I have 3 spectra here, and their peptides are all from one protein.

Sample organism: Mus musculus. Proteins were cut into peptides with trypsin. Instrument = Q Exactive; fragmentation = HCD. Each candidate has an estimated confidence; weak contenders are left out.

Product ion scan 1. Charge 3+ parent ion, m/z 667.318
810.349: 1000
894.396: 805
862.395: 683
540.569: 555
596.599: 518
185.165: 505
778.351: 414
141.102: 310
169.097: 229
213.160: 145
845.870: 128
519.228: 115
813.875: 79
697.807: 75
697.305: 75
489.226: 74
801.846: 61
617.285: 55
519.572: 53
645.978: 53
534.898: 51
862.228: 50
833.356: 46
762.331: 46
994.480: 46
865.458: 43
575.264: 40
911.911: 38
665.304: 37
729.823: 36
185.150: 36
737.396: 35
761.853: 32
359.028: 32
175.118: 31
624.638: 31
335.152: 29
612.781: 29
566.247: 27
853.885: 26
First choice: VIPAPEM[Oxidation]RQESEQGPC[Carbamidomethyl]R
Reliability: 0.99
Peak assignments:
mz,ion
810.349,y13²⁺
894.396,y15²⁺
862.395,y15-CH4SO²⁺
596.599,y15³⁺
185.165,a2
778.351,y13-CH4SO²⁺
141.102,int(PA-CO)
169.097,int(PA)
213.160,b2
845.870,y14²⁺
813.875,y14-CH4SO²⁺
697.807,y11²⁺ M+1
697.305,y11²⁺
489.226,y4
801.846,y13-NH3²⁺
617.285,y5
833.356,y7
665.304,y11-CH4SO²⁺
175.118,y1
335.152,y2

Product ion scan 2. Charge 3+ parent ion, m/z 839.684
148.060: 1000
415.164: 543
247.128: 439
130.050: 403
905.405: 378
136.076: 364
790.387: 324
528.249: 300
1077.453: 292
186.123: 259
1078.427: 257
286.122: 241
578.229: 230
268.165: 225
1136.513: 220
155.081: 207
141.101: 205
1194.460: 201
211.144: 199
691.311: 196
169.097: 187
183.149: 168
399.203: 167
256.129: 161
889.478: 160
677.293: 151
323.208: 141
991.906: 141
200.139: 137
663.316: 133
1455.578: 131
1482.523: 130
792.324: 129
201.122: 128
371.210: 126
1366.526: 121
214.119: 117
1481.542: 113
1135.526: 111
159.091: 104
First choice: LPGMEYVDGDFQC[Carbamidomethyl]HAFDSSNVE
Reliability: 0.98
Peak assignments:
mz,ion
148.060,y1
415.164,int(PGME)
247.128,y2
130.050,y1-H2O
905.405,b8
136.076,imm. Y
790.387,b7
528.249,b5
1077.453,b10
186.123,int(NV-CO)
286.122,int(PGM)
578.229,int(PGMEY)
268.165,b3
155.081,int(PG)
211.144,b2
691.311,b6
183.149,a2
399.203,b4
677.293,int(PGMEYV)
991.906,b17²⁺
663.316,a6
371.210,a4
214.119,int(NV)

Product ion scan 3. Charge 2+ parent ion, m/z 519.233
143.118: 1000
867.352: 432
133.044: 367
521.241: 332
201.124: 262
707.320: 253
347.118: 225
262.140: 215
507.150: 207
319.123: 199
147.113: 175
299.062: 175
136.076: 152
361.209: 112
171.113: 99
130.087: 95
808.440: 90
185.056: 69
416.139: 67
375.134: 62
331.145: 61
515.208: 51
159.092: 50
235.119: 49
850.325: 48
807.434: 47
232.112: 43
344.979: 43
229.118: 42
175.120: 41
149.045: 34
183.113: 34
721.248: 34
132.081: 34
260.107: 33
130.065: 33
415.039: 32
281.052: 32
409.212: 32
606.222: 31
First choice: GIC[Carbamidomethyl]WC[Carbamidomethyl]VDK
Reliability: 0.99
Peak assignments:
mz,ion
143.118,a2
867.352,y6
133.044,imm. C(cam)
521.241,y4
707.320,y5
347.118,int(C[Carbamidomethyl]W)
262.140,y2
507.150,int(C[Carbamidomethyl]WC[Carbamidomethyl])
319.123,int(C[Carbamidomethyl]W-CO)
147.113,y1
361.209,y3
171.113,b2
130.087,y1-NH3
375.134,int(C[Carbamidomethyl]VD)
331.145,b3
159.092,imm. W
850.325,y6-NH3
232.112,int(C[Carbamidomethyl]V-CO)
260.107,int(C[Carbamidomethyl]V)
606.222,int(C[Carbamidomethyl]WC[Carbamidomethyl]V)

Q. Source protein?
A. Insulin-like growth factor-binding protein 5 (Igfbp5, Q07079).

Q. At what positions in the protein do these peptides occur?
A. VIPAPEMRQESEQGPCR (176-192), GICWCVDK (238-245), LPGMEYVDGDFQCHAFDSSNVE (250-271).

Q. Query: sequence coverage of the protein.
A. 47 out of 271 residues (17%).